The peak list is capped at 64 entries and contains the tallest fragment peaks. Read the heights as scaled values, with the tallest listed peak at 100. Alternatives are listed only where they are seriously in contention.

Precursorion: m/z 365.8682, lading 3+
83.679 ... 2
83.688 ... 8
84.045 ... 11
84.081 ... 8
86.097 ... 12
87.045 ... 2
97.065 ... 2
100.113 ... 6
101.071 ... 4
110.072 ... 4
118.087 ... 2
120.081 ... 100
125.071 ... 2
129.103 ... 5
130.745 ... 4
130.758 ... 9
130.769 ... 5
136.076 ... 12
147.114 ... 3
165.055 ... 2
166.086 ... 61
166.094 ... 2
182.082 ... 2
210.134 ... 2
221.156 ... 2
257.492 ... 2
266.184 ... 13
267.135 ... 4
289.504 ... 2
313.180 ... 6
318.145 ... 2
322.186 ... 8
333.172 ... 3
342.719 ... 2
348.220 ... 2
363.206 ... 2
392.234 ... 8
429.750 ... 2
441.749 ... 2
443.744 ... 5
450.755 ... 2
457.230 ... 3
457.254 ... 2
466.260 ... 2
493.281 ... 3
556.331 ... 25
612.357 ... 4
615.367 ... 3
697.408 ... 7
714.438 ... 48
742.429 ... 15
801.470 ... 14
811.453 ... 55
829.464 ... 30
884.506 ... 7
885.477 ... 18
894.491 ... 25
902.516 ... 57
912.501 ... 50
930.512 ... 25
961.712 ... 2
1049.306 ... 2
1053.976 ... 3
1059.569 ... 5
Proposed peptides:
  RRKDSVSTF, secure, 99%
Modified residues: none | Chemical formula: C46H78N16O15 | Calculated mass: 1094.5833 Da | Precursor error: -0.4 ppm | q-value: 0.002 | Organism: Homo sapiens | Precursor neutral mass: 1094.583 Da | Residues whose order the peaks leave open: R1-K3
Peak assignments: 120.08 (imm. F), 166.09 (y(1)), 902.52 (a(8)), 811.45 (b(7)-H2O), 912.50 (b(8)-H2O), 714.44 (a(6)), 829.46 (b(7)), 930.51 (b(8)), 556.33 (b(4)), 742.43 (b(6)), 801.47 (a(7)), 84.08 (imm. K-NH3), 322.19 (b(5) 2+), 313.18 (b(5)-H2O 2+), 267.14 (y(2)), 363.21 (b(6)-NH3 2+), 221.16 (b(3) 2+)

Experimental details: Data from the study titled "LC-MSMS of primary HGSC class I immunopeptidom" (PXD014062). The sample is from Homo sapiens. Enzyme: none (no digestion step). Instrument used: Q Exactive HF.